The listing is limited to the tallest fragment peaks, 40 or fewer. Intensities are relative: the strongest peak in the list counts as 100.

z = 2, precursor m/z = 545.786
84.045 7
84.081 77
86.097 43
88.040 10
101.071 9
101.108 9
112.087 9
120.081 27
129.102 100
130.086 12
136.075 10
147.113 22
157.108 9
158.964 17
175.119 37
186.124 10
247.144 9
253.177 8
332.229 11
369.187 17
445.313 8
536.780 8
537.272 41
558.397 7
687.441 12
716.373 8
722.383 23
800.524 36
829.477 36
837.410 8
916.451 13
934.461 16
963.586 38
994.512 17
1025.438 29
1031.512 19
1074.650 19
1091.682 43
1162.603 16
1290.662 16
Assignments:
175.119 y1
722.383 y6
837.410 y7
934.461 y8
369.187 b3
716.373 b6
916.451 b8
157.108 y1-18
536.780 precursor-18^2+
537.272 precursor-17^2+
84.045 E-18 immonium
86.097 L/I immonium
88.040 D immonium
112.087 R-17 immonium
136.075 Y immonium
Assignment: RPDYALAER 99%
Modified residues: none
Elemental formula: C47H75N15O15
Intensity explained: 30%
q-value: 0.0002
Protein's organism: Candidatus Nitrosocaldus

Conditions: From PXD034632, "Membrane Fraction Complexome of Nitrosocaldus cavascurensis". The biological source of the sample is Candidatus Nitrosocaldus cavascurensis. Cleavage enzyme: trypsin. The measurements were made on Q Exactive HF. Fragment m/z values are singly charged equivalents where a charge could be assigned, and as recorded otherwise.